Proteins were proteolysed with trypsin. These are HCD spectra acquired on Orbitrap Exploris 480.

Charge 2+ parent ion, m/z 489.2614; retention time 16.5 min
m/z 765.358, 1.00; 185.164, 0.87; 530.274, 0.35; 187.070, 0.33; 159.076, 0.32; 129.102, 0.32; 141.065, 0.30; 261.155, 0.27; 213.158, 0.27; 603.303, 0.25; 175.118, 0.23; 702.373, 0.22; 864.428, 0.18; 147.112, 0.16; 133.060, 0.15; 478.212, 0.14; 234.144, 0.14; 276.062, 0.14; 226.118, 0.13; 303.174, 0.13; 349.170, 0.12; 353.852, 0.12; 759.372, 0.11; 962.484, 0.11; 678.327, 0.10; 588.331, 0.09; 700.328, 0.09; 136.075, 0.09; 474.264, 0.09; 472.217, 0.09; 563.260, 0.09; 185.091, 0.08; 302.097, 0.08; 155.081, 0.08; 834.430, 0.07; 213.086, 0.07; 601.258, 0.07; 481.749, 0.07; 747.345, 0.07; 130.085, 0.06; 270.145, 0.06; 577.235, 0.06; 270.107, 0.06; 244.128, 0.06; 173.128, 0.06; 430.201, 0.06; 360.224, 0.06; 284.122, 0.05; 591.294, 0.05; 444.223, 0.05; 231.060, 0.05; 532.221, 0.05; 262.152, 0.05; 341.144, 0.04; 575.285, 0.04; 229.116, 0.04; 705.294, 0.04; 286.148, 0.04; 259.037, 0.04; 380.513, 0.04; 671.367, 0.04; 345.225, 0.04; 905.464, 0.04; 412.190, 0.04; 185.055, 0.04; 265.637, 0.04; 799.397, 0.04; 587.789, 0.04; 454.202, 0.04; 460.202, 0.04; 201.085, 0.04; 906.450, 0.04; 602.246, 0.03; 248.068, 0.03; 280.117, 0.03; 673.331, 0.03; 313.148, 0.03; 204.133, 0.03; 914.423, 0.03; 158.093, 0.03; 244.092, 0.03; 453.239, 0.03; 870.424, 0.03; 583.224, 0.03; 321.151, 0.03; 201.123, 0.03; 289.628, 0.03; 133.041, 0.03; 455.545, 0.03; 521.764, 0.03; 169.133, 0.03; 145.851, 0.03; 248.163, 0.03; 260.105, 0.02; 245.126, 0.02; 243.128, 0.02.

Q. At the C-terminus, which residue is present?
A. K = lysine.

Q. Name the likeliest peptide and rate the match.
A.
1) IVSSIEDSK, probability 99%

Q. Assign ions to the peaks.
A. 129.102 (y1-H2O), 130.085 (y1-NH3), 147.112 (y1), 185.164 (a2), 213.158 (b2), 234.144 (y2), 349.170 (y3), 460.202 (y4-H2O), 478.212 (y4), 591.294 (y5), 678.327 (y6), 747.345 (y7-H2O), 765.358 (y7), 864.428 (y8)

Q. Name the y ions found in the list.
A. y1, y2, y3, y4, y5, y6, y7 and y8.

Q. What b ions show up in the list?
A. b2.